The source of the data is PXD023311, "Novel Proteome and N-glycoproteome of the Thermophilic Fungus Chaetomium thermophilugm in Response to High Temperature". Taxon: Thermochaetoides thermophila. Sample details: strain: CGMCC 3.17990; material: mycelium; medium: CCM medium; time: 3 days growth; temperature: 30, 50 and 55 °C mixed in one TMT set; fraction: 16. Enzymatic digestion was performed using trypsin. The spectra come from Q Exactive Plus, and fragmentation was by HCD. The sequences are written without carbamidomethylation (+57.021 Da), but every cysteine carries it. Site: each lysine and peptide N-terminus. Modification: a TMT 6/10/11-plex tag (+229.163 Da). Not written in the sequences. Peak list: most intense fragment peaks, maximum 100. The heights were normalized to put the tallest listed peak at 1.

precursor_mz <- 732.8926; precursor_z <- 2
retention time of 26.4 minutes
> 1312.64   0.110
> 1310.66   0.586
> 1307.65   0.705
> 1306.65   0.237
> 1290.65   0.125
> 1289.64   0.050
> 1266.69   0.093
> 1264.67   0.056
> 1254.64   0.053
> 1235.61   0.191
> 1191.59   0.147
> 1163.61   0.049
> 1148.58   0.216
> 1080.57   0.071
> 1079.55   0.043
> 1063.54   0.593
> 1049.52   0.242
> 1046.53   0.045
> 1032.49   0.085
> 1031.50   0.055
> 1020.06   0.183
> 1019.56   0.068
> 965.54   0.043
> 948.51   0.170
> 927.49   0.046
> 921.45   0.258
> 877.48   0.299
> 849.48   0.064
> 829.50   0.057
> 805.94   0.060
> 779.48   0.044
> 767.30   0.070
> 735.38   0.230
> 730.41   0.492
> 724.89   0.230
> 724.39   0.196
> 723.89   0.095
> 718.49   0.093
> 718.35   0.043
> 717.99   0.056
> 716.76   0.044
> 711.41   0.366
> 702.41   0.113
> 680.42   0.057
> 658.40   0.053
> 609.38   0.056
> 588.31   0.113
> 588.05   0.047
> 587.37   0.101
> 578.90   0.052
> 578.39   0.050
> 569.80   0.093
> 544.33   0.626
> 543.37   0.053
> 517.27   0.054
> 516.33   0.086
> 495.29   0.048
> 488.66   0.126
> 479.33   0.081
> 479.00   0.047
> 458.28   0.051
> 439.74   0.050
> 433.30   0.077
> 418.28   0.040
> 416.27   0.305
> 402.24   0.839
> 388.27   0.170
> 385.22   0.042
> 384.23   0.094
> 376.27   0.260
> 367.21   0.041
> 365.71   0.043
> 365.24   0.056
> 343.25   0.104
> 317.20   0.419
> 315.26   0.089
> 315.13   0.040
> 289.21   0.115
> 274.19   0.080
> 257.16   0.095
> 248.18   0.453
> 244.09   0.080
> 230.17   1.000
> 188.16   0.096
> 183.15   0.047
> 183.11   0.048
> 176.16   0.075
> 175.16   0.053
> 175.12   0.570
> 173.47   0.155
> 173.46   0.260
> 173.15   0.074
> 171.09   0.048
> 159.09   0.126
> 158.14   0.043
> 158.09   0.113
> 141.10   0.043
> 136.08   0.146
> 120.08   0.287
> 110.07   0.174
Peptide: SVQWFADQVR
ID confidence: 99%
Runners-up: none
Monoisotopic mass: 1463.7724 Da
Error: -1.2 ppm
Cleavages seen: 9 of 9
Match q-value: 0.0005
Taxon: Chaetomium thermophilum
Residues whose order the peaks leave open: none
Assigned peaks: cleaved tag = 230.17, y3 = 402.24, b3 = 544.33, b7 = 1063.54, y1 = 175.12, b4 = 730.41, b1 = 317.20, b2 = 416.27, b5 = 877.48, imm(F) = 120.08, y7 = 921.45, y8 = 1049.52, y6 = 735.38, y9 = 1148.58, a2 = 388.27, b6 = 948.51, b8 = 1191.59, imm(W) = 159.09, a1 = 289.21, y5 = 588.31, a4 = 702.41, y1-NH3 = 158.09, y2-NH3 = 257.16, precursor-H2O^2 = 723.89, y3-H2O = 384.23, a3 = 516.33, y8-NH3 = 1032.49, y2 = 274.19, internal DQ = 244.09, a5 = 849.48, y8-H2O = 1031.50, y4 = 517.27, y6-NH3 = 718.35, y3-NH3 = 385.22, internal ADQ = 315.13